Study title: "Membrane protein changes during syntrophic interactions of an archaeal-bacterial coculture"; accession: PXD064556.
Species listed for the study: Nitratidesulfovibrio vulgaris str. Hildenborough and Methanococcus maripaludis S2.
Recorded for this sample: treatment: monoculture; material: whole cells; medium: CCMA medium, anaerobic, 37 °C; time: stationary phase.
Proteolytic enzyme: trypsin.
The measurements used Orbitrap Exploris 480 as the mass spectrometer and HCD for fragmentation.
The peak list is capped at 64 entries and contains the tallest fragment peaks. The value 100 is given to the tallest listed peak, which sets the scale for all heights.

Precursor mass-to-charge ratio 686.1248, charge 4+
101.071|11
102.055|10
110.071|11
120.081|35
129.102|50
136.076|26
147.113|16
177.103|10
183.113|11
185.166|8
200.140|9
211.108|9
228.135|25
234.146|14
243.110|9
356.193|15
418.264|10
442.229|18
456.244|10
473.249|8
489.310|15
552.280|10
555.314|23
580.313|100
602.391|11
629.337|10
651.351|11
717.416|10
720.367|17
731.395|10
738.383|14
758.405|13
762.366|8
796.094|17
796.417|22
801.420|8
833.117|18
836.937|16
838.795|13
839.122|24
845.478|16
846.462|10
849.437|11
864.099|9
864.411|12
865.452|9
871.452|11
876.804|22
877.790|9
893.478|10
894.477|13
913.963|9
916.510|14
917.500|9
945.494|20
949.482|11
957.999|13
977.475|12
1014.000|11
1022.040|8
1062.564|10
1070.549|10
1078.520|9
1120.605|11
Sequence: LNQLMVKELADKTHGFAGADLAALSK, 99%
Modifications: none
Elemental formula: C121H201N33O37S
Precursor mass error: +4.3 ppm
Intensity explained: 51%
Bond coverage: 19 of 25
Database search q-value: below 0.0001
From protein: CDC48 cell division cycle protein family member (MMP0176, Q6M0U2)
Location: 421-446
Species: Methanococcus maripaludis
Order not fixed by the main ion series: M5-V6, D11-T13, G15-F16, G18-A19, A23-L24
Peak labels:
101.071	imm(Q)
102.055	imm(E)
110.071	imm(H)
120.081	imm(F)
129.102	y1-H2O
147.113	y1
200.140	a2
211.108	b2-NH3
228.135	b2
234.146	y2
243.110	internal-NQ
356.193	b3
418.264	y4
489.310	y5
602.391	y6
629.337	y13^2+
717.416	y7
758.405	y22^3+
796.094	y23^3+
801.420	y16^2+
836.937	y17^2+
838.795	y24^3+
839.122	y24^3+ isotope
845.478	y9
876.804	y25^3+
893.478	y18^2+
916.510	y10
949.482	y19-NH3^2+
957.999	y19^2+
1022.040	y20^2+
1062.564	y21-H2O^2+
1070.549	b20^2+
1120.605	y12